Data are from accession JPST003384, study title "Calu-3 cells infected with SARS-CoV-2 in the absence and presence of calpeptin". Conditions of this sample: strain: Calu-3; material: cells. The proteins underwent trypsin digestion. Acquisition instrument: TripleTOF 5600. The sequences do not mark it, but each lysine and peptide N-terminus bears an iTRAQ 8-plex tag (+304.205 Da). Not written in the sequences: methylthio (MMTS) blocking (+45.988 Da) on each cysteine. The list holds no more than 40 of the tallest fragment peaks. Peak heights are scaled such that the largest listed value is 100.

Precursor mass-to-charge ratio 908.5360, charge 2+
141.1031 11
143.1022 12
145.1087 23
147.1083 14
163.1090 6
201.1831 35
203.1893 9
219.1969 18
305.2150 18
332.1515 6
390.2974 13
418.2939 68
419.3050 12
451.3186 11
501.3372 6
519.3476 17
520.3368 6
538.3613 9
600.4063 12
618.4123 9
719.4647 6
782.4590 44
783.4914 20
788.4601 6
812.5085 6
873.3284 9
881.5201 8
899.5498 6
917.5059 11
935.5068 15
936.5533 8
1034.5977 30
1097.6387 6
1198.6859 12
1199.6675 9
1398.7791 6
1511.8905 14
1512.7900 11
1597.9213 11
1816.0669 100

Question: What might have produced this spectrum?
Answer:
  ITVTSEVPFSK | near certain, 99%

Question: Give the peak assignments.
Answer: 305.2150 is whole tag, 390.2974 is a1, 418.2939 is b1, 451.3186 is y1, 501.3372 is b2-H2O, 519.3476 is b2, 520.3368 is y2-H2O, 600.4063 is b3-H2O, 618.4123 is b3, 719.4647 is b4, 782.4590 is y4, 899.5498 is p-H2O^2+, 1034.5977 is b7, 1198.6859 is y8, 1398.7791 is y10, 1816.0669 is p

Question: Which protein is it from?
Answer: Large ribosomal subunit protein eL22 (RPL22, P35268), residues 70 to 80.

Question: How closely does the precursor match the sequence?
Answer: Expected m/z 908.5374; deviation -1.6 ppm.

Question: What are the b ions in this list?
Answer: b1, b2, b3, b4 and b7.

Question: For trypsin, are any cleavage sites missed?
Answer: No.